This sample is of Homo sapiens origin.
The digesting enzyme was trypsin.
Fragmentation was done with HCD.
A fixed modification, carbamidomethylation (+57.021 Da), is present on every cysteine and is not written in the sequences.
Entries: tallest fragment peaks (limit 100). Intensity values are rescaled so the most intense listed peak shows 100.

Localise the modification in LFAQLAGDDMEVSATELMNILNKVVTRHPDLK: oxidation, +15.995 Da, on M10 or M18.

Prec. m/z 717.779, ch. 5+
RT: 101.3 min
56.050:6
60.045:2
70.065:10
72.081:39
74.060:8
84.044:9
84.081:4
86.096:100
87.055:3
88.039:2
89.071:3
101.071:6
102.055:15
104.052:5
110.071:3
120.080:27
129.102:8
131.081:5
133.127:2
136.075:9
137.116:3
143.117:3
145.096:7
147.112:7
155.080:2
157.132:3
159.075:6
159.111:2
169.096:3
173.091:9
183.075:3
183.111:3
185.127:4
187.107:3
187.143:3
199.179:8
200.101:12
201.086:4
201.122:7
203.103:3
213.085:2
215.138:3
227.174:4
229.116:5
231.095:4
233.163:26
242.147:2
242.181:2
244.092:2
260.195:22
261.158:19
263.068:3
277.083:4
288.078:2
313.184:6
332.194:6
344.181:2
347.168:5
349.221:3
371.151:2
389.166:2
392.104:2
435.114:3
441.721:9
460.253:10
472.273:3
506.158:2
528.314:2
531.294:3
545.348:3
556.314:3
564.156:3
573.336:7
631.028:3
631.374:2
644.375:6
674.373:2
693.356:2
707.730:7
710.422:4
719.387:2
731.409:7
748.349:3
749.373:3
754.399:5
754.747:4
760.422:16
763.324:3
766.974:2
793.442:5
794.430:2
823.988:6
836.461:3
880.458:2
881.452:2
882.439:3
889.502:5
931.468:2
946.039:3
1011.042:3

Fits M10, not M18: y_18^3+ at 707.730, y_19^3+ at 731.409 and y_20^3+ at 760.422. M10 is the site: LFAQLAGDDM(+15.99)EVSATELMNILNKVVTRHPDLK.

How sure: 98%
Peak assignments:
immonium S: 60.05
immonium P: 70.07
immonium V: 72.08
y_1^2+: 74.06
immonium E-18: 84.04
immonium K-17: 84.08
immonium L/I: 86.10
immonium N: 87.06
immonium D: 88.04
immonium Q: 101.07
immonium E: 102.06
immonium M: 104.05
immonium H: 110.07
immonium F: 120.08
y_1-18: 129.10
internal SA-28: 131.08
internal AT-28: 145.10
y_1: 147.11
internal AT-18: 155.08
internal LA-28: 157.13
internal SA: 159.08
internal VS-28: 159.11
internal VS-18: 169.10
internal AT: 173.09
internal VT-18: 183.11
internal LA: 185.13
internal VS: 187.11
internal IL-28: 199.18
internal AQ: 200.10
internal VT: 201.12
internal TE-28: 203.10
internal PD: 213.09
internal IL: 227.17
internal EV: 229.12
internal TE: 231.10
a_2: 233.16
internal QL: 242.15
internal AGD: 244.09
y_2: 260.20
b_2: 261.16
internal DM(+15.99): 263.07
internal M(+15.99)E: 277.08
internal AQL: 313.18
b_3: 332.19
internal TEL: 344.18
internal FAQ: 347.17
internal SATE: 389.17
internal GDDM(+15.99): 435.11
b_4: 460.25
y_4: 472.27
b_5-17: 556.31
b_5: 573.34
y_16^3+: 631.03
b_6: 644.38
y_18^3+: 707.73
y_12^2+: 710.42
y_19^3+: 731.41
y_20^3+: 760.42
y_13^2+: 766.97
y_21^3+: 793.44
y_14^2+: 823.99
y_22^3+: 836.46
y_15^2+: 889.50
y_16^2+: 946.04